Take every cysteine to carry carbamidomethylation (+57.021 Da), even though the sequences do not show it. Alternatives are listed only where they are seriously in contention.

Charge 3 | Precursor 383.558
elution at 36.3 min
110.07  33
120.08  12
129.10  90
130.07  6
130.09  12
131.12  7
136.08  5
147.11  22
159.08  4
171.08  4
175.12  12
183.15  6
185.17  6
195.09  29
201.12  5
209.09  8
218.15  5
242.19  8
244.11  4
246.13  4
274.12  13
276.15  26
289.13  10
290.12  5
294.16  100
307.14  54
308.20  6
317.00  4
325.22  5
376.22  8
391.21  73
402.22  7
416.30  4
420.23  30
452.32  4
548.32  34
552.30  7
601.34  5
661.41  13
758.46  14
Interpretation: HGVPPLKLCK
Assignment confidence: 0.99
Close rivals: none
PTMs: only the fixed ones
Molecular formula: C52H89N15O12S
Monoisotopic mass: 1147.6536 Da
Matched intensity: 84%
Bond coverage: 8 of 9
Taxon: Homo sapiens
Order taken from the database: H1-G2
Marked peaks: 147.11 (y1) | 307.14 (y2) | 420.23 (y3) | 548.32 (y4) | 661.41 (y5) | 758.46 (y6) | 195.09 (b2) | 294.16 (b3) | 391.21 (b4) | 601.34 (b6) | 129.10 (y1-H2O) | 130.09 (y1-NH3) | 289.13 (y2-H2O) | 290.12 (y2-NH3) | 402.22 (y3-H2O) | 276.15 (b3-H2O) | 242.19 (internal-LK) | 246.13 (internal-LC-CO) | 274.12 (internal-LC) | 308.20 (internal-PPL) | 452.32 (internal-PLKL) | 110.07 (Imm-H)

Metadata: The specimen is from Homo sapiens. Conditions of this sample: clinical group: histologically normal; time: adult; material: rectum; extract: basic reversed-phase peptide fractionation; method: basic reversed-phase fractionation, LTQ Orbitrap Elite; fraction: 12. Digested with trypsin. Note that fragmentation was by HCD.